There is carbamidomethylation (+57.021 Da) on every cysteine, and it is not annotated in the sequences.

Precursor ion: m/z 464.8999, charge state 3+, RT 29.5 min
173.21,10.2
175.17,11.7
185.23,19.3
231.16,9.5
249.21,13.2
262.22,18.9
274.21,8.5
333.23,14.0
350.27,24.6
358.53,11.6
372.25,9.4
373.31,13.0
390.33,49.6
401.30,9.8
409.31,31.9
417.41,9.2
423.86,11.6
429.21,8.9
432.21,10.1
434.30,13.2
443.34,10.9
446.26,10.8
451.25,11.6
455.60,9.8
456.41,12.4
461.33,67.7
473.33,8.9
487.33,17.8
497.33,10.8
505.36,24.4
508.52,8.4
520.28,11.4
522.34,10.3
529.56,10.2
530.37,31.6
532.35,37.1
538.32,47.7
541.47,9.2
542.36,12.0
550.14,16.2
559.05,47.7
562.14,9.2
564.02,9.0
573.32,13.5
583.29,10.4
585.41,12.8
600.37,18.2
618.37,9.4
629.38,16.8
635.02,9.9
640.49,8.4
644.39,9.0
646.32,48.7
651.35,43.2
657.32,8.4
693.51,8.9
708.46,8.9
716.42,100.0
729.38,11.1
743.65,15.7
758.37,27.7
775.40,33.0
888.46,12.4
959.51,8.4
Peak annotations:
173.21: b2
175.17: y1
231.16: y4^2+
262.22: y2
372.25: y3-18
390.33: y3
434.30: b4
443.34: y4-18
461.33: y4
487.33: b5-18
505.36: b5
532.35: y5
600.37: b6-18
618.37: b6
629.38: y6-17
646.32: y6
729.38: b7-18
775.40: y7
888.46: y8
959.51: y9
ID: ATFNALENAAQSR
Estimated confidence: high, 99%
Modifications: none | Molecular formula: C58H93N19O21 | Error: -1.1 ppm | Bond coverage: 10 of 12 | Observed mass: 1391.678 Da

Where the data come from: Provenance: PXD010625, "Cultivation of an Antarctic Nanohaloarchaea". Experimental condition: run type: fraction series; organism: Candidatus Nanohaloarchaeum antarcticus with Halorubrum lacusprofundi (enrichment co-culture); material: cells (whole cell protein extract); extract: SDS-PAGE gel slice, in-gel trypsin digest; fraction: gel slice below 52 kDa. Protease for the digest: trypsin. The peptides were measured on Orbitrap Fusion Lumos. MS2 resolution: low (0.5 m/z tolerance).